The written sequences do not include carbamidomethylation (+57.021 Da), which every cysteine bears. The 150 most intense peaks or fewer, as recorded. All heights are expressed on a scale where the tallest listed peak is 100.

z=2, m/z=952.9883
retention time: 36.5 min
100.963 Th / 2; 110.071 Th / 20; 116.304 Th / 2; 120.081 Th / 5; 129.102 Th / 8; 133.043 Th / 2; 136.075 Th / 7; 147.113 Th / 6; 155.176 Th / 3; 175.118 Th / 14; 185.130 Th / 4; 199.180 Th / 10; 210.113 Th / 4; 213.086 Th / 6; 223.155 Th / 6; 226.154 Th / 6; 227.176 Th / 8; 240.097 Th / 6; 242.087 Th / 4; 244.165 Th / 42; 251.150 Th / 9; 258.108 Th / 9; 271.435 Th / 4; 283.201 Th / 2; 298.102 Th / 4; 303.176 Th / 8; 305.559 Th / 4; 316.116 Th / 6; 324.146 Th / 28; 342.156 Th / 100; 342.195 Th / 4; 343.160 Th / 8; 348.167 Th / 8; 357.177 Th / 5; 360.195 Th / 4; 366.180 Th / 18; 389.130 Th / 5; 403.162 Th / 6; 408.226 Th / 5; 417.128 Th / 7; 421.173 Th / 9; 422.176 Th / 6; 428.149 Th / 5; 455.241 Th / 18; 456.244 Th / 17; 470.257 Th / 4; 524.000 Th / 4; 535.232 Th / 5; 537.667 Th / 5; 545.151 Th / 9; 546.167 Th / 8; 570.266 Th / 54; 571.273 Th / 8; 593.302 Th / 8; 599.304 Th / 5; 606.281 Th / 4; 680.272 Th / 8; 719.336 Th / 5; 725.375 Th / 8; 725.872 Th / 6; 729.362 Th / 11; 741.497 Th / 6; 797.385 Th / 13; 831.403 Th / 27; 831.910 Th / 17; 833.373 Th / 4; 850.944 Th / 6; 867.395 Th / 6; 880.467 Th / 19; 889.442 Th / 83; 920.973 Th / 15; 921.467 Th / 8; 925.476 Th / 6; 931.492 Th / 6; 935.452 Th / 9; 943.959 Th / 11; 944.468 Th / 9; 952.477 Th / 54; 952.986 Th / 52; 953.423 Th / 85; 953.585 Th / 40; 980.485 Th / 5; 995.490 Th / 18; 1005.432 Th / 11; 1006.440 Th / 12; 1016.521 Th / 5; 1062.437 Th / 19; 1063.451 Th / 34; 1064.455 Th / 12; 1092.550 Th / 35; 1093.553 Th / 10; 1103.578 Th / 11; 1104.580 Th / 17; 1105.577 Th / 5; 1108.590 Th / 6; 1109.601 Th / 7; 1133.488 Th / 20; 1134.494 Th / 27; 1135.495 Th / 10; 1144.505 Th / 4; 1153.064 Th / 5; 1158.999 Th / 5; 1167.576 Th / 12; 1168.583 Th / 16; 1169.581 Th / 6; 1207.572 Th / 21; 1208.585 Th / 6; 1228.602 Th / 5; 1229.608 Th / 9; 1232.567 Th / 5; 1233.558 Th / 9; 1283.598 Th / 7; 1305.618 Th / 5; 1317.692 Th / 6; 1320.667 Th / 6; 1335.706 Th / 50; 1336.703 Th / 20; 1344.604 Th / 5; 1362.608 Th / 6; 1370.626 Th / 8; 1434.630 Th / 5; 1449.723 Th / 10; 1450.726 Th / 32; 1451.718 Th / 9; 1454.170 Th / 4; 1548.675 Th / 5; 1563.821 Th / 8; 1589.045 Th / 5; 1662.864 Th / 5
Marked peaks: 147.113 y1 +K, 244.165 y2 +P, 593.302 y5 +HPD, 797.385 y7 +GF, 925.476 y8 +K, 1109.601 y10 +AL, 1335.706 y12 +PE, 1450.726 y13 +D, 1563.821 y14 +I, 850.944 y15^2 +H, 342.156 b3 +GFH, 455.241 b4 +I, 570.266 b5 +D, 867.395 b8 +PEA, 980.485 b9 +L, 1108.590 b10 +K, 1449.723 b13 +GFH, 725.375 b13^2, 831.403 b15^2 +PD, 129.102 y1-H2O, 226.154 y2-H2O, 1317.692 y12-H2O, 324.146 b3-H2O, 952.986 precursor^2, 366.180 int(HID), 110.071 imm(H), 120.081 imm(F), 343.160 b3+i, 571.273 b5+i, 725.872 b13^2+i, 831.910 b15^2+i, 1336.703 y12+i, 1451.718 y13+i
Proposed peptides:
* GFHIDPEALKGFHPDPK - confident, 99%
Chemical formula: C89H129N23O24
Error: +2.1 ppm
Cleavages seen: 12 of 16
Order not fixed by the main ion series: G1-F2, P6-E7, G11-F12, P14-D15

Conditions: Conditions of this sample: run type: standard. These are HCD spectra. Sample: chemically synthesised peptides.